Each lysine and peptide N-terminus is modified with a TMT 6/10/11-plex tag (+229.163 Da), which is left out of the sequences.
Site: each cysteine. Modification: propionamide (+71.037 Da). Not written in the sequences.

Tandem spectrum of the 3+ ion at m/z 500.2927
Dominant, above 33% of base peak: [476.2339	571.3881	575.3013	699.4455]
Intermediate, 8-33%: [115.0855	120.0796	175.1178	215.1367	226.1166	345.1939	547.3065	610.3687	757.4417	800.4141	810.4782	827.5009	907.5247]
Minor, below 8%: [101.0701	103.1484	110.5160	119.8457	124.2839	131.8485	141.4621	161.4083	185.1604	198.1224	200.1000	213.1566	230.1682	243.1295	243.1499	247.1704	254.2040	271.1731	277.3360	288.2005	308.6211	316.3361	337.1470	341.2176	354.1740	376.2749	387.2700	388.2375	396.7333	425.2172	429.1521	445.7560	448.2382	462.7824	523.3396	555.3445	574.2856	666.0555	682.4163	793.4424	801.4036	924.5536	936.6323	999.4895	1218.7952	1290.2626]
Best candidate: N[+0.9840]MVPQQALVIR (99%)
Modified residues: deamidation on N1; Elemental formula: C63[13C]4H116N17[15N]O18S; Theoretical neutral mass: 1497.8540 Da; Bonds covered: 9 of 10
Fragment assignments: y1 at 175.1178 | y2 at 288.2005 | y3 at 387.2700 | y5 at 571.3881 | y6 at 699.4455 | y7 at 827.5009 | y8 at 924.5536 | y8++ at 462.7824 | b1 at 345.1939 | b2 at 476.2339 | b3 at 575.3013 | b5 at 800.4141 | y2-NH3 at 271.1731 | y6-NH3 at 682.4163 | y7-NH3 at 810.4782 | y8-NH3 at 907.5247 | a2 at 448.2382 | a3 at 547.3065 | int PQ-CO at 198.1224 | int QA at 200.1000 | int LV at 213.1566 | int PQ at 226.1166 | int PQQ at 354.1740 | imm Q at 101.0701 | whole tag at 230.1682

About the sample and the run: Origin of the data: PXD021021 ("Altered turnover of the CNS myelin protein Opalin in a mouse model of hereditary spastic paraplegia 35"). The sample under study is from Mus musculus. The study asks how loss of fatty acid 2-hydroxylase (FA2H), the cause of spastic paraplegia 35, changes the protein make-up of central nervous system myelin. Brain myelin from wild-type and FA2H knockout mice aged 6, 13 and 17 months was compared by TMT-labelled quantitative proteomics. Recorded for this sample: material: brain myelin; mixed conditions: wild type and FA2H knockout at 6, 13 and 17 months. The proteins had been digested by trypsin. The mass spectrometer was LTQ Orbitrap Velos. Fragment peaks have been charge-reduced to 1+ wherever their charge could be determined.